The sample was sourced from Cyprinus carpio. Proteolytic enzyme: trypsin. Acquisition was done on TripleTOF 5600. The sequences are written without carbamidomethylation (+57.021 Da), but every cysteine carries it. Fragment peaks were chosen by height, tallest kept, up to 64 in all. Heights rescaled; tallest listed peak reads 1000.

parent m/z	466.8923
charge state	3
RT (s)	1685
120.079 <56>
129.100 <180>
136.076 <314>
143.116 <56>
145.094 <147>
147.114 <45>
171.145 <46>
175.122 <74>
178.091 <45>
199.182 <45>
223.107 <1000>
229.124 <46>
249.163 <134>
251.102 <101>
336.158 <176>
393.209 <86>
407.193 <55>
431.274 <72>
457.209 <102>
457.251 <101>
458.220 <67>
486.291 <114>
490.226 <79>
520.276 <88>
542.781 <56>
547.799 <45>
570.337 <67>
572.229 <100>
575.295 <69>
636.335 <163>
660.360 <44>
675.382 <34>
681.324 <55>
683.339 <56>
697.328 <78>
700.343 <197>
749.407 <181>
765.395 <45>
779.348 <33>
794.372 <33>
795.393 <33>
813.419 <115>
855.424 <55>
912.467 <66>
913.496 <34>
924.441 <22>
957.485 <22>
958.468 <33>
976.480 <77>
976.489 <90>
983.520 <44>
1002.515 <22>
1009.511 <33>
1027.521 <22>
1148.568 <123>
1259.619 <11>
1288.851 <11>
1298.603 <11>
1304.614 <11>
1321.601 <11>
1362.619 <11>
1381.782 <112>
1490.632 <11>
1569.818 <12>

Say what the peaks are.
a_2 (223.107) | imm Y (136.076) | y_5 (700.343) | int(YTA) (336.158) | y_5-CH4SO (636.335) | y_9 (1148.568) | y_6 (813.419) | y_3 (457.209) | b_2 (251.102) | y_4 (572.229) | int(YIKD) (520.276) | y_7 (976.480) | int(KDY) (407.193) | b_6-H2O (681.324) | y_1 (147.114) | y_8-CH4SO (983.520) | y_6-H2O (795.393) | y_7-H2O (958.468) | b_8-H2O (924.441)

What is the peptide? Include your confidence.
SYTAYIKDYM[Oxidation]K, firm, 99%